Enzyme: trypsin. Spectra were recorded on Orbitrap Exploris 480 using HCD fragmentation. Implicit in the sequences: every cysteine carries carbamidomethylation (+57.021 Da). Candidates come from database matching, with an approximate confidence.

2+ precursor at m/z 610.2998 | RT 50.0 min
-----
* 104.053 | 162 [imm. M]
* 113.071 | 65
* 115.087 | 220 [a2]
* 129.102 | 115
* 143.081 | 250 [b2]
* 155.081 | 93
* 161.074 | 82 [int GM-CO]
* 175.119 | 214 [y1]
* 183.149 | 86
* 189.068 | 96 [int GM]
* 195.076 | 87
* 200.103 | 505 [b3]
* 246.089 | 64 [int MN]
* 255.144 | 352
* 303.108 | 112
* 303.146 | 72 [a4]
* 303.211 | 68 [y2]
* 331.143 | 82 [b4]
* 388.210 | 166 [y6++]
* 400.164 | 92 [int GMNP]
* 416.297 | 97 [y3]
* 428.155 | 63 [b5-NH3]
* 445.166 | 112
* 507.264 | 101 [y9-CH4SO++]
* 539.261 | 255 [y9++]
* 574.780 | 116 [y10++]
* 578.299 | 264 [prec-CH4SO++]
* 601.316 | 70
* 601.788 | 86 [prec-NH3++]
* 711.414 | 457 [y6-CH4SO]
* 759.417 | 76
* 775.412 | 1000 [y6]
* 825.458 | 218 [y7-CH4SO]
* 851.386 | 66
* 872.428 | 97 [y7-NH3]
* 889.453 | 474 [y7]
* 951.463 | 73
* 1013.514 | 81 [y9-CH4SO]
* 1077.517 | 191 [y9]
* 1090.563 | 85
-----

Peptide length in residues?
Residue count: 11.

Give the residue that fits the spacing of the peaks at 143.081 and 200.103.
That is a gap of 57.022, so it matches glycine (G) (residue mass 57.021).

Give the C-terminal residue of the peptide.
Arginine, symbol R.

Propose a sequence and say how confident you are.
{"AAGMNPM[Oxidation]DLKR": "99%"}